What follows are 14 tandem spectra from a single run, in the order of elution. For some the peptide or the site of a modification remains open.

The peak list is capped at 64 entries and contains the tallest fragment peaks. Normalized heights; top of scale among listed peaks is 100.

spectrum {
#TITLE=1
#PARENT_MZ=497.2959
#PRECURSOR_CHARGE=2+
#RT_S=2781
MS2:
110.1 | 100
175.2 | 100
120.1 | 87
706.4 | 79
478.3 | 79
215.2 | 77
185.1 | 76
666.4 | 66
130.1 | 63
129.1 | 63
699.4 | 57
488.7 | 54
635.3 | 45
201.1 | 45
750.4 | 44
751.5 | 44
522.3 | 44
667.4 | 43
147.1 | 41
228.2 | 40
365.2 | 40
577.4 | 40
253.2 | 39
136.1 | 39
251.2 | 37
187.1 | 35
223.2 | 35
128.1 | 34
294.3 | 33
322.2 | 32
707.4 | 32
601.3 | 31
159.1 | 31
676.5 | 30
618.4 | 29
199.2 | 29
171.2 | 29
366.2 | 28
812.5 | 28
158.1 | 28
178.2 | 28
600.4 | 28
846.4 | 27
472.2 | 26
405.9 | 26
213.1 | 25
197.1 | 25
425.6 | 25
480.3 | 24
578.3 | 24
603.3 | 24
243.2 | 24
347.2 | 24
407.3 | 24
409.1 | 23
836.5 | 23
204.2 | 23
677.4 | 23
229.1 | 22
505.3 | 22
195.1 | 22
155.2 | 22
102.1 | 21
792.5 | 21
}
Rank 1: ELVHVQLR [low]; or TKELPHLR [very low]
The evidence is split between these peptides.
Annotated peaks (first sequence): 110.1 imm(H), 175.2 y1, 706.4 b6, 215.2 a2, 488.7 precursor-H2O^2, 751.5 y6, 707.4 b6 isotope, 158.1 y1-NH3, 243.2 b2, 102.1 a1

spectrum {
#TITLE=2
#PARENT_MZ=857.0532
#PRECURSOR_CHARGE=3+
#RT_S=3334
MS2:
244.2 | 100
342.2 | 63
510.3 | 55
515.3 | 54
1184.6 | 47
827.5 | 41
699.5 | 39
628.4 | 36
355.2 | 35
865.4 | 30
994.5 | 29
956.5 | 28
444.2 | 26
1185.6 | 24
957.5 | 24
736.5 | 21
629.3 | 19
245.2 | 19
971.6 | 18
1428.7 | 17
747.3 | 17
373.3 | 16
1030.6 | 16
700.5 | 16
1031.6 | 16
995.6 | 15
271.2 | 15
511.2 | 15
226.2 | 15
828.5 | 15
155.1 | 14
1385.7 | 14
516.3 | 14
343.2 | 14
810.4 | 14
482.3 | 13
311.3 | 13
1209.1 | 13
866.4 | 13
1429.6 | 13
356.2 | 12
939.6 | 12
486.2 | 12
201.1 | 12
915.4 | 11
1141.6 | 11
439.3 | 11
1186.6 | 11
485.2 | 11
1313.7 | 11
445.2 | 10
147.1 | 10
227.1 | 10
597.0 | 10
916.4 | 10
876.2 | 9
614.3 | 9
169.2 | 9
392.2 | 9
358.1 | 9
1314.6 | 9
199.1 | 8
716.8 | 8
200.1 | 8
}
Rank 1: KAAAPAPEEEM[+15.9949]DEC[+125.0477]EQALAAEPK [high]
Formula: C107H169N27O42S2; Share of listed intensity explained: 71%
Annotated peaks: 244.2 y2, 342.2 b4, 510.3 b6, 515.3 y5, 1184.6 y10, 827.5 y8, 699.5 y7, 628.4 y6, 865.4 b9, 994.5 b10, 956.5 y9, 444.2 y4, 736.5 b8, 629.3 y6 isotope, 971.6 b17^2, 1428.7 y12, 373.3 y3, 1030.6 y17^2, 700.5 y7 isotope, 995.6 b10 isotope, 271.2 b3, 511.2 b6 isotope, 226.2 y2-H2O, 828.5 y8 isotope, 1385.7 b13, 516.3 y5 isotope, 810.4 y8-NH3, 482.3 a6, 866.4 b9 isotope, 1429.6 y12 isotope, 1141.6 b11, 439.3 b5, 1313.7 y11, 445.2 y4 isotope, 147.1 y1, 1314.6 y11 isotope

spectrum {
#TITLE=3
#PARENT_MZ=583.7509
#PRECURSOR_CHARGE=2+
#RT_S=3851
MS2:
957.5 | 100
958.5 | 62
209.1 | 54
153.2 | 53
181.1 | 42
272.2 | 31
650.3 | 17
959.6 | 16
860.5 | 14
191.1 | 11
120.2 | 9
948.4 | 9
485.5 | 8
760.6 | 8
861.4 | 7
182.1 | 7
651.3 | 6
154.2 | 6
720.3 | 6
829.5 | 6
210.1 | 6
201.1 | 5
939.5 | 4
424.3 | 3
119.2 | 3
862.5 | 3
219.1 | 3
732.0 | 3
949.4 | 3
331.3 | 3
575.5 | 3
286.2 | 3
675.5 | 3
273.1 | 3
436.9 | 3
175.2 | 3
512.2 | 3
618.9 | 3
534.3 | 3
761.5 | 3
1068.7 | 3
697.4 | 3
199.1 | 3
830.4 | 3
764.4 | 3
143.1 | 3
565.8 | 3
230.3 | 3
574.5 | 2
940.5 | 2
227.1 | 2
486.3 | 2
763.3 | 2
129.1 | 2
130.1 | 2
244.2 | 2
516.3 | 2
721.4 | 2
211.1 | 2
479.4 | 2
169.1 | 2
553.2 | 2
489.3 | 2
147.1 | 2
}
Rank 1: AFC[+125.0477]GFEDPR [fairly high]
Formula: C52H71N13O16S; Share of listed intensity explained: 14%
Annotated peaks: 272.2 y2, 191.1 a2, 120.2 imm(F), 948.4 y7, 720.3 y6, 201.1 b2-H2O, 219.1 b2, 949.4 y7 isotope, 175.2 y1, 516.3 y4, 721.4 y6 isotope

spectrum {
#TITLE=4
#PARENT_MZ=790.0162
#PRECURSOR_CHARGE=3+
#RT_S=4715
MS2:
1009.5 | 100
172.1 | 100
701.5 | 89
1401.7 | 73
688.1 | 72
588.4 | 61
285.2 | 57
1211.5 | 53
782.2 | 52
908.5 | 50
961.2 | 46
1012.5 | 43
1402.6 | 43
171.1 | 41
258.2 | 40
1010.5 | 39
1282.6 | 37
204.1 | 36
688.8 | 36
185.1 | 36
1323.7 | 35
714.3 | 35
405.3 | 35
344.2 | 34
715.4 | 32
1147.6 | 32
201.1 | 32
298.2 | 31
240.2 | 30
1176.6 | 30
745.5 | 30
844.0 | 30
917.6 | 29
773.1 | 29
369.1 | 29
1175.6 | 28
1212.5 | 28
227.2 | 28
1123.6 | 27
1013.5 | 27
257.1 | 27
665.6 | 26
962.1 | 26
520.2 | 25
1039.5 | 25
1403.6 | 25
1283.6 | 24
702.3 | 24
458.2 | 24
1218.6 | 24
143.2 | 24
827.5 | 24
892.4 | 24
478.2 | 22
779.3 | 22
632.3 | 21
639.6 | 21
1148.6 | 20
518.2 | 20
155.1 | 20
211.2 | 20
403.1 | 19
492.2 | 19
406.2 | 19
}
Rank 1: GNLYSFGC[+125.0477]PEYGQLGHNSDGK [high]
Formula: C103H146N28O35S; Share of listed intensity explained: 39%
Annotated peaks: 172.1 b2, 701.5 y13^2, 1401.7 y13, 588.4 y11^2, 285.2 b3, 961.2 y17^2, 1012.5 y10, 1402.6 y13 isotope, 204.1 y2, 714.3 y7, 844.0 y15^2, 917.6 y16^2, 1175.6 y11, 1013.5 y10 isotope, 257.1 a3, 520.2 y5, 143.2 b3^2, 827.5 y8, 478.2 y9^2, 518.2 b5-NH3, 155.1 b2-NH3, 406.2 y4

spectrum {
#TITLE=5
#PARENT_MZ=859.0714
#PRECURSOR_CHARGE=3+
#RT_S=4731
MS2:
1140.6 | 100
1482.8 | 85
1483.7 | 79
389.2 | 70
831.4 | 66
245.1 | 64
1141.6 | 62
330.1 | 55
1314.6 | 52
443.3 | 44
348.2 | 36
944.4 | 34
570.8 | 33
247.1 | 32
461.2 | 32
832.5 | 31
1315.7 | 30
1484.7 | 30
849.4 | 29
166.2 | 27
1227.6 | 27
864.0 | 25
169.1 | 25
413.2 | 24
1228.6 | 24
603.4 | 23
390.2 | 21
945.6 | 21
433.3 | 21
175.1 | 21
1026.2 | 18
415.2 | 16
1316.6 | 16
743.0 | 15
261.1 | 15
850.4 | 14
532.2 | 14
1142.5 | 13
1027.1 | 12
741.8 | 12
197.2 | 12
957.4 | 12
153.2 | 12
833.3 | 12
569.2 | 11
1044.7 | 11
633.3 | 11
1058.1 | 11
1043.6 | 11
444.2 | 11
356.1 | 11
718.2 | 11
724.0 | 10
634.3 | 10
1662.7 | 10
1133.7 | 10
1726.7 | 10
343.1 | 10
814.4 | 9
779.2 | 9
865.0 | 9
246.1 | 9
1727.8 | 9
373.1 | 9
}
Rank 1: VM[+15.9949]TIPYQPM[+15.9949]PASSPVIC[+125.0477]AGGQDR [high]
Formula: C110H175N29O36S3; Share of listed intensity explained: 66%; Source protein: Poly(rC)-binding protein 1 (PCBP1, Q15365)
Annotated peaks: 1140.6 y10, 1482.8 y14, 1483.7 y14 isotope, 831.4 y7, 1141.6 y10 isotope, 330.1 b3-H2O, 1314.6 y12, 443.3 b4-H2O, 348.2 b3, 944.4 y8, 570.8 y10^2, 247.1 b2, 461.2 b4, 832.5 y7 isotope, 1315.7 y12 isotope, 849.4 b7, 1227.6 y11, 864.0 y16^2 or b16-H2O^2, 1228.6 y11 isotope, 603.4 y6, 945.6 y8 isotope, 433.3 a4, 175.1 y1, 850.4 b7 isotope, 532.2 y5, 741.8 y14^2, 1058.1 y19^2, 1043.6 y9, 444.2 b4-H2O isotope, 1726.7 y16, 814.4 y7-NH3, 1727.8 y16 isotope

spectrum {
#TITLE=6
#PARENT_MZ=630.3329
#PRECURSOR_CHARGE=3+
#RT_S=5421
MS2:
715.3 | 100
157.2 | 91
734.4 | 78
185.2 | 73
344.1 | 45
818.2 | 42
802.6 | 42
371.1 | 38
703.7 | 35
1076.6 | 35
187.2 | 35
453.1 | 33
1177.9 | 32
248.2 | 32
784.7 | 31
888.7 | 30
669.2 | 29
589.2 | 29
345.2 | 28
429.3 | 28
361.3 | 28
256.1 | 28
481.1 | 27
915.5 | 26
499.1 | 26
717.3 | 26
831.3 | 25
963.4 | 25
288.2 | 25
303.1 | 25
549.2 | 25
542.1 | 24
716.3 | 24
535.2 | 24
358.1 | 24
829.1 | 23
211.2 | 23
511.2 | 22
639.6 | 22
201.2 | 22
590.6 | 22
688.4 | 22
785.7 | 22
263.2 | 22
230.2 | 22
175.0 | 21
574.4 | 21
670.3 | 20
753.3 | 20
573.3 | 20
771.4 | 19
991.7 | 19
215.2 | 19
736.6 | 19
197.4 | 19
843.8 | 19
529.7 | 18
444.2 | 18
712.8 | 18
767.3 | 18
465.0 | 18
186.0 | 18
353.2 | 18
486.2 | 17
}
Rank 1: AITIANQTNC[+125.0477]PLYITK [fairly high]
Formula: C84H137N21O26S; Share of listed intensity explained: 23%; Source protein: Dihydropyrimidinase-related protein 2 (DPYSL2, Q16555)
Annotated peaks: 157.2 a2, 734.4 y6, 185.2 b2, 802.6 y13^2, 1076.6 y8, 248.2 y2, 589.2 y9^2, 361.3 y3, 230.2 y2-H2O

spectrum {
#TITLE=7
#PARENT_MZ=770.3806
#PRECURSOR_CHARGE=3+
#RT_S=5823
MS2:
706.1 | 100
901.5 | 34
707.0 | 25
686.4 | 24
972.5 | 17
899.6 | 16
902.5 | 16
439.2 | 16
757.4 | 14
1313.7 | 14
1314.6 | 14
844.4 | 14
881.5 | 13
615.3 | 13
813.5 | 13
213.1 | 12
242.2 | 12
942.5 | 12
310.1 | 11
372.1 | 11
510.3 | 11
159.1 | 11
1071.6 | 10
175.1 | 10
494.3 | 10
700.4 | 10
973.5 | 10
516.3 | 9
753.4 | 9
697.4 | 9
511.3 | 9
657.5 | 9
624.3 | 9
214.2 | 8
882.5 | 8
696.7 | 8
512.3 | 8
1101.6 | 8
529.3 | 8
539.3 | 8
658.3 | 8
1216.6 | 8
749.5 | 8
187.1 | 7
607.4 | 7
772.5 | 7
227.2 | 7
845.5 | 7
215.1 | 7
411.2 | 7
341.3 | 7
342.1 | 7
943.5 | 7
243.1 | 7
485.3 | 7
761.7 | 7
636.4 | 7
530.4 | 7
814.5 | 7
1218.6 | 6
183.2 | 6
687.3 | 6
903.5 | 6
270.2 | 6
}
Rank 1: QIWTLEQPPDEAGSAAVC[+125.0477]LR [high]
Formula: C101H157N27O33S; Share of listed intensity explained: 56%
Annotated peaks: 706.1 y13^2, 901.5 y8, 686.4 y5, 972.5 y9, 899.6 b7, 902.5 y8 isotope, 757.4 y6, 1313.7 y12, 1314.6 y12 isotope, 844.4 y7, 881.5 b7-H2O, 615.3 y4, 242.2 b2, 159.1 imm(W), 175.1 y1, 973.5 y9 isotope, 516.3 y3, 753.4 b6-H2O, 657.5 y12^2, 624.3 b5-H2O, 1101.6 y10, 529.3 b4, 1216.6 y11, 845.5 y7 isotope, 411.2 b3-NH3, 687.3 y5 isotope, 270.2 y2-H2O

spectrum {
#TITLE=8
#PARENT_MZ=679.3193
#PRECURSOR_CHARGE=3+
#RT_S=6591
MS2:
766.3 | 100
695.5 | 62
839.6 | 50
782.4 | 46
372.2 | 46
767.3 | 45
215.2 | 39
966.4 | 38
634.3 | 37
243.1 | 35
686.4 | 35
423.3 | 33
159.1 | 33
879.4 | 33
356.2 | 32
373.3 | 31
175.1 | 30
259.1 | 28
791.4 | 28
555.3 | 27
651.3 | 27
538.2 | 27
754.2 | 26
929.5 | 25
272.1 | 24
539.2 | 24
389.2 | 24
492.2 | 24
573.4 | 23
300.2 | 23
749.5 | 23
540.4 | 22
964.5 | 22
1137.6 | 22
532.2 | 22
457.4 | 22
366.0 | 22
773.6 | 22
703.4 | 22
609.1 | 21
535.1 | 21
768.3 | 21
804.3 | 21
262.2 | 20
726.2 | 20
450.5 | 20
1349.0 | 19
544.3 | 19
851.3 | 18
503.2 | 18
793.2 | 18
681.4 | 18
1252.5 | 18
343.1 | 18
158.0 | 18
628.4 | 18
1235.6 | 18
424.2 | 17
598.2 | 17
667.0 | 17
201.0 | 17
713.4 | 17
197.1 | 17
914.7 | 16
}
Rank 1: LEELWLDGNSLC[+125.0477]DTFR [high]
Formula: C90H134N22O30S; Share of listed intensity explained: 29%; Source protein: Nuclear RNA export factor 1 (NXF1, Q9UBU9)
Annotated peaks: 766.3 y5, 372.2 b3, 767.3 y5 isotope, 215.2 a2, 966.4 y7, 243.1 b2, 423.3 y3, 159.1 imm(W), 879.4 y6, 175.1 y1, 538.2 y4, 1137.6 y9, 1252.5 y10

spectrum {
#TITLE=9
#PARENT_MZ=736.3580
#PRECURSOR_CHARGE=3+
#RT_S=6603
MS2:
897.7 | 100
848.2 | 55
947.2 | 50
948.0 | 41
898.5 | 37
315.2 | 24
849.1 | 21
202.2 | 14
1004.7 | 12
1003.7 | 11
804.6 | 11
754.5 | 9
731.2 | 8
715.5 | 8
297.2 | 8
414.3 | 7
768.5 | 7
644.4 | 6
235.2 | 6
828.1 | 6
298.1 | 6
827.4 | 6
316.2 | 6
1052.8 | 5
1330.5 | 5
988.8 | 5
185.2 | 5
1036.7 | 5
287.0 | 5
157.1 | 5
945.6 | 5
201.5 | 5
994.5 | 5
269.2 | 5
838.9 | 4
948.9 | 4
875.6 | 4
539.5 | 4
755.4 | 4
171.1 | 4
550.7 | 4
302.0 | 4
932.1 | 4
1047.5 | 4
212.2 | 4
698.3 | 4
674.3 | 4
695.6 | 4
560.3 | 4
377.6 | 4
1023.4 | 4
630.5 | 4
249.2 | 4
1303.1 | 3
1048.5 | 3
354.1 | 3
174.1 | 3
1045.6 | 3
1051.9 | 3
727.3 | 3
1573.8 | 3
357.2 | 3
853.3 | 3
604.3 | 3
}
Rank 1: NSLVVSFLSYC[+125.0477]DYYRPR [high]
Formula: C101H147N25O29S; Share of listed intensity explained: 53%
Annotated peaks: 897.7 y13^2, 848.2 y12^2, 947.2 y14^2, 315.2 b3, 202.2 b2, 1003.7 y15^2, 804.6 y11^2, 754.5 y5, 731.2 y10^2, 297.2 b3-H2O, 414.3 b4, 185.2 b2-NH3, 157.1 y1-H2O, 994.5 y15-H2O^2, 838.9 y12-H2O^2, 755.4 y5 isotope, 674.3 y9^2, 174.1 a2, 727.3 b12^2

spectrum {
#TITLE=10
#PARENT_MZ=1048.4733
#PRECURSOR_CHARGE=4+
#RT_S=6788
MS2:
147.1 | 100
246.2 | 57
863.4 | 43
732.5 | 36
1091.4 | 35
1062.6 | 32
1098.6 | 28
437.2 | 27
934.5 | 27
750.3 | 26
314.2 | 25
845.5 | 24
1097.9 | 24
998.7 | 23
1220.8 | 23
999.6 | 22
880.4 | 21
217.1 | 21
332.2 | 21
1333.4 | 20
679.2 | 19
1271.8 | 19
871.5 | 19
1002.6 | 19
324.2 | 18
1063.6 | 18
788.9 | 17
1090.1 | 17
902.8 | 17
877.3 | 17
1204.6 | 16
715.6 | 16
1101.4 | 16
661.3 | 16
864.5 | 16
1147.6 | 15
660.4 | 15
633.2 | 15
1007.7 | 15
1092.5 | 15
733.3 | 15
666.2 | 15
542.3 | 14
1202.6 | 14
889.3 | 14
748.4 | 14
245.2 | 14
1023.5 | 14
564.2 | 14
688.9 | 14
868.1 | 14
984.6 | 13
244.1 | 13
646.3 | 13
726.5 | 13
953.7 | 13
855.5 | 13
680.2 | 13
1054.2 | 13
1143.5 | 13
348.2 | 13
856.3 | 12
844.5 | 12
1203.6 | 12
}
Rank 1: ADDTFEALC[+125.0477]IEPFSSPPELPDVM[+15.9949]KPQDSGSSANEQAVQ [fairly high]
Formula: C179H272N44O68S2; Share of listed intensity explained: 32%; Source protein: Elongin-B (ELOB, Q15370)
Annotated peaks: 147.1 y1, 246.2 y2, 863.4 b8, 1091.4 b9, 750.3 b7, 1220.8 y23^2, 1333.4 b11, 679.2 b6, 1002.6 y19^2, 1204.6 b10, 661.3 b6-H2O, 864.5 b8 isotope, 1092.5 b9 isotope, 1143.5 b20^2

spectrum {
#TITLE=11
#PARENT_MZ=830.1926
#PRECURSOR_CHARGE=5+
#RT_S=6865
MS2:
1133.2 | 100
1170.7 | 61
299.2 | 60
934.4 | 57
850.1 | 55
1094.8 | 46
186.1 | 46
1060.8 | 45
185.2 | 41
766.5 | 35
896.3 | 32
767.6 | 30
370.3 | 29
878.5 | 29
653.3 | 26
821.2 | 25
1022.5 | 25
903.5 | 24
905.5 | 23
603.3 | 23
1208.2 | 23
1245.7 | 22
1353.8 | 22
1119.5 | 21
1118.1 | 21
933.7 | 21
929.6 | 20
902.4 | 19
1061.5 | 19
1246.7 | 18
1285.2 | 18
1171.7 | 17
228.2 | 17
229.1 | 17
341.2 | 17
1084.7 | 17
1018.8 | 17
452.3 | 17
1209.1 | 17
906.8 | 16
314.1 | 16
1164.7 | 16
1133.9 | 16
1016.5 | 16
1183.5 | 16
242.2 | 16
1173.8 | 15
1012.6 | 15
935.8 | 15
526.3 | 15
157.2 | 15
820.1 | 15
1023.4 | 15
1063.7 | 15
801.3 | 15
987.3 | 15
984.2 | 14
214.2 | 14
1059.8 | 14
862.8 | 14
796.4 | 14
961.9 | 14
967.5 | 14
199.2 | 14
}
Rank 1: LANVQLLDTDGGFVHSDGAISC[+125.0477]HDMFDFLHLTGGGYAK [fairly high]
Formula: C184H272N48O58S2; Share of listed intensity explained: 27%; Source protein: Platelet-activating factor acetylhydrolase IB subunit alpha2 (PAFAH1B2, P68402)
Annotated peaks: 299.2 b3, 1060.8 y29^3, 185.2 b2, 766.5 y8, 370.3 a4, 653.3 y7, 1022.5 y28^3, 903.5 y9, 1208.2 y33^3, 1119.5 y19^2, 452.3 y9^2, 1016.5 y10, 1012.6 b20^2, 526.3 b5, 157.2 a2, 984.2 y26^3

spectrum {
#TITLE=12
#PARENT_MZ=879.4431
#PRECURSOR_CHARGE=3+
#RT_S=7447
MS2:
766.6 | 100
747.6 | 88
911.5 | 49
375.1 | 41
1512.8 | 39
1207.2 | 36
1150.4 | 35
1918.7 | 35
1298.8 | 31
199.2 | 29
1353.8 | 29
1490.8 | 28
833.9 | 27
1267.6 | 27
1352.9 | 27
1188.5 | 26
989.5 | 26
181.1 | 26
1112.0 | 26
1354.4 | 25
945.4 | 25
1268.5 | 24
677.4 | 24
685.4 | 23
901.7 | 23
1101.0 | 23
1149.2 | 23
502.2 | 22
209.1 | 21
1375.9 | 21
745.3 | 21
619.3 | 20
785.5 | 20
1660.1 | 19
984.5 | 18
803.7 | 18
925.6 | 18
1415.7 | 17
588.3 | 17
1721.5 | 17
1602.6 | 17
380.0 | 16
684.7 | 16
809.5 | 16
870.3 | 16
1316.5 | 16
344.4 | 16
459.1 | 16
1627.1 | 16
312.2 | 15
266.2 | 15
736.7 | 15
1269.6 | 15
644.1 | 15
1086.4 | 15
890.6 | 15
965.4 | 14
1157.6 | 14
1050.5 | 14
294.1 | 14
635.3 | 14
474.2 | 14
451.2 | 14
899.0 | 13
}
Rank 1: EPLPTMFSMLHPLDEITPLVC[+125.0477]K [high]
Formula: C120H190N26O34S3; Share of listed intensity explained: 31%
Annotated peaks: 766.6 y19^3, 747.6 b13^2, 375.1 y2, 199.2 a2, 1352.9 y11, 1101.0 y18^2, 1149.2 y19^2, 209.1 b2-H2O, 745.3 y12^2, 785.5 y6, 984.5 y16^2, 870.3 b15^2, 312.2 a3, 1050.5 y17^2, 474.2 y3

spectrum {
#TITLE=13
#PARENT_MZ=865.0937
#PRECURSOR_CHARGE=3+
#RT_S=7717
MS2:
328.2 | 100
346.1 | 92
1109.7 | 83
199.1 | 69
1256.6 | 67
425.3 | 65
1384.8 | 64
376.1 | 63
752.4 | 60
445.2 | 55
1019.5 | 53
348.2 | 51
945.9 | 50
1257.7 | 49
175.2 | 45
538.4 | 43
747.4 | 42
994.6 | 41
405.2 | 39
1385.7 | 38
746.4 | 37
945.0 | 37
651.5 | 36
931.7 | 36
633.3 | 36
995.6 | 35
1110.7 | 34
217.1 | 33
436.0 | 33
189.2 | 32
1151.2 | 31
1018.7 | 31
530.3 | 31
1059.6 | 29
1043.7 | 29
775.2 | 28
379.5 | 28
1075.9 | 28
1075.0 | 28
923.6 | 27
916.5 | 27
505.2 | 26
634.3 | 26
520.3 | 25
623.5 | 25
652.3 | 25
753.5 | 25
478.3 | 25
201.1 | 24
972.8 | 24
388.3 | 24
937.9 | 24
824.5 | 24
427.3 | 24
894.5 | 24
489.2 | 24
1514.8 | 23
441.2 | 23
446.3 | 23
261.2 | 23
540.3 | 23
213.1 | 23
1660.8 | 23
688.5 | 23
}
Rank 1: DTEVLFC[+125.0477]FEQFDELTLLHLR [high]
Formula: C119H177N27O36S; Share of listed intensity explained: 54%; Source protein: Heat shock protein 75 kDa, mitochondrial (TRAP1, Q12931)
Annotated peaks: 328.2 b3-H2O, 346.1 b3, 1109.7 y9, 199.1 b2-H2O, 1256.6 y10, 425.3 y3, 1384.8 y11, 752.4 y6, 445.2 b4, 1019.5 b16-H2O^2, 1257.7 y10 isotope, 175.2 y1, 538.4 y4, 994.6 y8, 1385.7 y11 isotope, 945.0 y14^2, 651.5 y5, 1110.7 y9 isotope, 217.1 b2, 189.2 a2, 1018.7 y15^2, 1075.0 y16^2, 520.3 y4-H2O, 753.5 y6 isotope, 427.3 b4-H2O, 540.3 b5-H2O, 213.1 y3^2, 1660.8 y13

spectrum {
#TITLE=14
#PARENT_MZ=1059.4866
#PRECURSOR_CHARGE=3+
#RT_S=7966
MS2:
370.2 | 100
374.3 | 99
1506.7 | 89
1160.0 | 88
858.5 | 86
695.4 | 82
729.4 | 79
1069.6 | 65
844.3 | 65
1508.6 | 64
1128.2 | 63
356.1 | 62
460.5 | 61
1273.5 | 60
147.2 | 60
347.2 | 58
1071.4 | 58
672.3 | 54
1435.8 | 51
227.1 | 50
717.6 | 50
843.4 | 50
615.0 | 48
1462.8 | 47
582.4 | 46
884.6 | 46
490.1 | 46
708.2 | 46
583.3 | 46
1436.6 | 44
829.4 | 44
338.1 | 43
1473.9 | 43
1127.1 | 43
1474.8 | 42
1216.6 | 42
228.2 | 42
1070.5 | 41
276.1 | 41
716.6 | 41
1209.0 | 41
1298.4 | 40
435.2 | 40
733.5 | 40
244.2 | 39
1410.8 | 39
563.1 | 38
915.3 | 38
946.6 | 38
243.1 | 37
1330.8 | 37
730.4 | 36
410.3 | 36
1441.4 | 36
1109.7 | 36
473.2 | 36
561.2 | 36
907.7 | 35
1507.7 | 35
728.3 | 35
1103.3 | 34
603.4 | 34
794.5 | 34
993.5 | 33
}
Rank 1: LQDEELDPEFVQQVADFC[+125.0477]SYIFSNSK [high]
Formula: C142H206N32O49S; Share of listed intensity explained: 29%
Annotated peaks: 1506.7 y12, 1160.0 b19^2, 858.5 y7, 695.4 y6, 1069.6 b9, 147.2 y1, 1435.8 y11, 843.4 b7, 582.4 y5, 1436.6 y11 isotope, 1216.6 b10, 1070.5 b9 isotope, 1298.4 b21^2, 435.2 y4, 1410.8 y23^2, 1507.7 y12 isotope, 728.3 b6

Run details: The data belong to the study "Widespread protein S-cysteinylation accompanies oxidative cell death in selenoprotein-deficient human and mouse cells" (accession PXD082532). Species listed for the study: Homo sapiens and Mus musculus. The study asks whether disrupting selenocysteine metabolism upstream of GPX4 drives oxidative cell death, measuring protein S-cysteinylation. PSTK-knockout human HT-1080 cells and Txnrd1-knockout mouse Pfa1 cells were treated with or without buthionine sulfoximine to deplete glutathione, in the presence of liproxstatin-1, and cysteinylated, NEM-capped and unmodified cysteines were quantified in the same run. Sample details: extract: in-gel tryptic digest. Proteolysis: trypsin. Instrument: Orbitrap Fusion Lumos (fragmentation by HCD). Low-resolution MS/MS; allow 0.5 m/z on fragment masses.